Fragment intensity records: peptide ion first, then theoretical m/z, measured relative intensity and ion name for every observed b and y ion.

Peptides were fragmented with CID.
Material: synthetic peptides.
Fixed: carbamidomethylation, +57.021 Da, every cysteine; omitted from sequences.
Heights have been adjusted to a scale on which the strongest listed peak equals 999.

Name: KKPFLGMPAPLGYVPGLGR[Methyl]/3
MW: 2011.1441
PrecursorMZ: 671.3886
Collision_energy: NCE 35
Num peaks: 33
257.197 40 b2
306.695 10 y6²⁺
359.240 10 y3
401.736 20 b7²⁺
416.262 20 y4
485.781 50 b9²⁺
501.318 10 b4
513.314 589 y5
521.806 230 y10²⁺
534.307 50 b10²⁺
557.324 30 y11²⁺
590.849 160 b11²⁺
605.851 140 y12²⁺
612.383 110 y6
614.402 90 b5
619.360 130 b12²⁺
700.892 120 b13²⁺
750.426 999 b14²⁺
775.446 100 y7
798.952 30 b15²⁺
802.464 60 b7
827.463 20 b16²⁺
829.958 20 y16²⁺
832.468 150 y8
878.484 70 y17²⁺
884.005 40 b17²⁺
899.517 60 b8
912.516 40 b18²⁺
942.532 40 y18²⁺
945.552 20 y9
970.554 130 b9
1042.604 60 y10
1237.713 10 b12

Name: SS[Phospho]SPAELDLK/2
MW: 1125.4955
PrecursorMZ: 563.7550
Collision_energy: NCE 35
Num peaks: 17
255.038 60 b2
260.197 50 y2
342.070 90 b3
375.224 50 y3
393.224 70 y7²⁺
436.740 30 y8²⁺
439.122 20 b4
488.308 90 y4
510.160 30 b5
520.239 100 y9²⁺
617.350 10 y5
639.202 30 b6
752.286 20 b7
785.440 999 y7
867.313 30 b8
872.472 20 y8
980.397 30 b9

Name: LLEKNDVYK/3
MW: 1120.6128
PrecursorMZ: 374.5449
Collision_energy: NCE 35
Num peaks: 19
147.113 40 y1
205.126 10 y3²⁺
227.175 260 b2
242.660 20 b4²⁺
262.639 10 y4²⁺
299.682 70 b5²⁺
310.176 150 y2
319.661 10 y5²⁺
357.195 140 b6²⁺
383.708 100 y6²⁺
406.729 40 b7²⁺
409.245 110 y3
448.230 629 y7²⁺
484.313 230 b4
488.261 30 b8²⁺
504.772 999 y8²⁺
524.271 100 y4
713.383 10 b6
766.409 10 y6

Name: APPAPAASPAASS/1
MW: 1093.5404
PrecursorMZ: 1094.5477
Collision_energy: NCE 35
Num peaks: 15
432.209 100 y5
434.240 30 b5
505.277 210 b6
519.241 40 y6
576.314 170 b7
590.278 20 y7
663.346 450 b8
758.368 999 y9
760.399 60 b9
829.405 40 y10
831.436 140 b10
902.473 420 b11
926.458 589 y11
989.505 360 b12
1023.511 340 y12

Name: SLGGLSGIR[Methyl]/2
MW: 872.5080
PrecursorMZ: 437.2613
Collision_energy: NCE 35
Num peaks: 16
189.135 30 y1
201.123 270 b2
258.145 40 b3
302.219 30 y2
315.166 50 b4
337.203 70 y7²⁺
359.240 260 y3
393.745 40 y8²⁺
428.250 450 b5
446.272 400 y4
515.282 80 b6
559.356 80 y5
572.304 10 b7
616.378 70 y6
673.399 999 y7
685.388 20 b8